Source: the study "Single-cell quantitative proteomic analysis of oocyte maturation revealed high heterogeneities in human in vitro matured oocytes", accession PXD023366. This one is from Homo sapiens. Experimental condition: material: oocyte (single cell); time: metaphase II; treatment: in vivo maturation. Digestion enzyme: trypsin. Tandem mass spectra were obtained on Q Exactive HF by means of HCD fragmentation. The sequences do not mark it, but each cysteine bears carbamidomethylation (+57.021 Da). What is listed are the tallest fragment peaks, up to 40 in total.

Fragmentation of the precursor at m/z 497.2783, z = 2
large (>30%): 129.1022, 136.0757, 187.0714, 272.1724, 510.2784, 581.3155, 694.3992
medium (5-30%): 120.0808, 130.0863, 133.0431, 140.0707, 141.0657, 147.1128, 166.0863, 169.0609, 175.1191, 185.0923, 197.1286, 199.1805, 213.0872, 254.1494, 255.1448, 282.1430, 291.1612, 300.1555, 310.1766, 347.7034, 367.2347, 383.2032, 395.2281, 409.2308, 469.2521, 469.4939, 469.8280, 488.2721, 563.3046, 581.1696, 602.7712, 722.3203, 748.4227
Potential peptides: {"EGLLATHPR": 0.99}
Modified residues: none
Molecular formula: C43H72N14O13
Monoisotopic mass: 992.5403 Da
Mass error: +1.7 ppm
Share of listed intensity explained: 57%
Bond coverage: 7 of 8
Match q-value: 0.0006
Protein match: Microtubule-associated protein 1S (MAP1S, Q66K74)
Protein positions: 485-493
Organism: Homo sapiens
Peak annotations:
175.12	y1
272.17	y2
409.23	y3
510.28	y4
581.32	y5
291.16	y5(2+)
694.40	y6
347.70	y6(2+)
187.07	b2
300.16	b3
255.14	y2-NH3
563.30	y5-H2O
169.06	b2-H2O
282.14	b3-H2O
395.23	b4-H2O
488.27	prec-H2O(2+)